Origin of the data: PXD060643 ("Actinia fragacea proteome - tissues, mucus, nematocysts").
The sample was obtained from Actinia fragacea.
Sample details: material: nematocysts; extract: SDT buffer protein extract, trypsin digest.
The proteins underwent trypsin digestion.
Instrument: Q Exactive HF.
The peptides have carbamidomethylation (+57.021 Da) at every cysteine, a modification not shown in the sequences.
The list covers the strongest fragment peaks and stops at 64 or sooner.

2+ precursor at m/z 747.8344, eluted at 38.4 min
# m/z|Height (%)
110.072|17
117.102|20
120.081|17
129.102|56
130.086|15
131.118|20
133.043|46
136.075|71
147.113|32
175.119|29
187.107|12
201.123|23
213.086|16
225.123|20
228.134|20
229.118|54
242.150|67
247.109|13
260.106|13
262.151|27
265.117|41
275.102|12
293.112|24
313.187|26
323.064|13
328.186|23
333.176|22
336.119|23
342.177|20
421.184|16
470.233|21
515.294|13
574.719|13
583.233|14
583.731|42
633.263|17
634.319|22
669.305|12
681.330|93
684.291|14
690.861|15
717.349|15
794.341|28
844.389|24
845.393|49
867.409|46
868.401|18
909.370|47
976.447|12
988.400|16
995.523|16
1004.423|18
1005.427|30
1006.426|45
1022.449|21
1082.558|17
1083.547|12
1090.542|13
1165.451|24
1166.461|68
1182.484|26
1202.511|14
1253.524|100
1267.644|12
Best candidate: IQACLDAMTNDSR - 99%
Modifications: only the fixed ones; Elemental formula: C58H99N19O23S2; Share of listed intensity explained: 29%; Bond coverage: 7 of 12; From protein: E3 ubiquitin-protein ligase RNF213-like (LOC116298210, A0A6P8I3M5); Residues: 3189-3201
Annotation: Imm-C(cam) (133.043); y1 (175.119); b2-NH3 (225.123); b2 (242.150); y2 (262.151); b3 (313.187); y10-NH3 2+ (583.233); y7 (794.341); y8 (909.370); y9-NH3 (1005.427); y9 (1022.449); y10-NH3 (1165.451); y10 (1182.484); y11 (1253.524)